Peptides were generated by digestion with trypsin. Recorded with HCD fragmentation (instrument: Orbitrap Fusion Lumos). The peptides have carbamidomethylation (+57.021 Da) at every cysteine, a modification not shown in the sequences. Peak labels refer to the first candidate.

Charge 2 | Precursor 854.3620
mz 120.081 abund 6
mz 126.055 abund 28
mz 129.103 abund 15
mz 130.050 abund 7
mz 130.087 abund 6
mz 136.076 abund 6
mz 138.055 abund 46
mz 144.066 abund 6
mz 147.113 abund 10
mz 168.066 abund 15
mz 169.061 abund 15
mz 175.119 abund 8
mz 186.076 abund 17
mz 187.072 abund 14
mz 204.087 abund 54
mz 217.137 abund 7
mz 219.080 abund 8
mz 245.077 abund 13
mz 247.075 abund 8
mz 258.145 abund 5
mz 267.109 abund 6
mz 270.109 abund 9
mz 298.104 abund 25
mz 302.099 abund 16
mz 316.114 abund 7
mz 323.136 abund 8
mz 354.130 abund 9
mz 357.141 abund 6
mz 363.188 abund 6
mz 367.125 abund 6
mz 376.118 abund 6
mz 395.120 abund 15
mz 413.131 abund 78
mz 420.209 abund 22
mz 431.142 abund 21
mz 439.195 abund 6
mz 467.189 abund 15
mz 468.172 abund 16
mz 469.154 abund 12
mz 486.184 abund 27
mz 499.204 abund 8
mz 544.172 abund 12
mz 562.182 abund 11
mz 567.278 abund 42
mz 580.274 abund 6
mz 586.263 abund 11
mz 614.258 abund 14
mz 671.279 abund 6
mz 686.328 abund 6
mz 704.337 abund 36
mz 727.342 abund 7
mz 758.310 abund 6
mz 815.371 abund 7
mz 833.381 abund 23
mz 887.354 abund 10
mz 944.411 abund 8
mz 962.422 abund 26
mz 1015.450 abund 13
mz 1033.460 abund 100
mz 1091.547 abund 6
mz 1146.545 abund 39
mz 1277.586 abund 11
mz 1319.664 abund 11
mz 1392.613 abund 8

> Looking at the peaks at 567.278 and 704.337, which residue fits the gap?
Gap 137.059: histidine (H), residue mass 137.059.

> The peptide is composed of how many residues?
Length: 15 residues.

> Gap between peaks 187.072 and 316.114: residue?
gap=129.042; residue=glutamate (E); residue mass=129.043

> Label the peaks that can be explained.
y1 +K at 147.113, y3 +SE at 363.188, y4 +G at 420.209, y5 +F at 567.278, y6 +H at 704.337, y7 +E at 833.381, y8 +E at 962.422, y9 +A at 1033.460, y10 +I at 1146.545, y11 +M at 1277.586, y12 +D at 1392.613, b2 +EG at 187.072, b3 +E at 316.114, b4 +D at 431.142, b5 +M at 562.182, y1-H2O at 129.103, y1-NH3 at 130.087, y2-H2O at 258.145, y6-H2O at 686.328, y7-H2O at 815.371, y8-H2O at 944.411, y9-H2O at 1015.450, b2-H2O at 169.061, b3-H2O at 298.104, b4-H2O at 413.131, b5-H2O at 544.172, int. DM-CO at 219.080, int. ED at 245.077, int. DM at 247.075, int. EH at 267.109, int. GED at 302.099, int. EDM at 376.118, int. AEEH at 467.189, Imm-F at 120.081

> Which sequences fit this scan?
EGEDMIAEEHFGSEK, 99%

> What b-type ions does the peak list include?
b2, b3, b4 and b5.